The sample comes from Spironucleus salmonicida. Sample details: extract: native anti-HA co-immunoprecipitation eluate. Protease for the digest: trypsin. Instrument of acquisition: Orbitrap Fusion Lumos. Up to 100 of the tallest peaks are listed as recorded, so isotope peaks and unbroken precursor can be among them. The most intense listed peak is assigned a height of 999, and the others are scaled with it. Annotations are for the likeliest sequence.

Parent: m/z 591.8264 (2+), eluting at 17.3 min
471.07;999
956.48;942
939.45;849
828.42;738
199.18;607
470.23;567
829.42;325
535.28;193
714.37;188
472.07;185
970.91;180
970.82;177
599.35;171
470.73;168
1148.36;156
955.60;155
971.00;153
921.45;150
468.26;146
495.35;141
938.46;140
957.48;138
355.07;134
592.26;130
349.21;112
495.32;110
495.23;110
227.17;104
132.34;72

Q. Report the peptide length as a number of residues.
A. 10 amino acid residues.

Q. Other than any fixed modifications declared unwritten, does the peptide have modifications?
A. No, none to report.

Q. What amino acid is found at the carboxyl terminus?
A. That is lysine (K).

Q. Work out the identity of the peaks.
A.
349.21 y3 +TTK
599.35 y5 +LH
714.37 y6 +D
828.42 y7 +N
956.48 y8 +Q
535.28 y9²⁺ +L
227.17 b2 +LL
468.26 y4-H2O
938.46 y8-H2O
939.45 y8-NH3
470.23 y8-NH3²⁺
199.18 a2
470.73 y8-NH3²⁺ iso1
829.42 y7 iso1
957.48 y8 iso1

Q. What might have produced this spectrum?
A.
  LLQNDLHTTK [99%]

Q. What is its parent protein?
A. Flagellar associated protein (SS50377_11648, V6LVE9), residues 631 to 640.

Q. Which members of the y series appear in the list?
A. y3, y5, y6, y7, y8 and y9.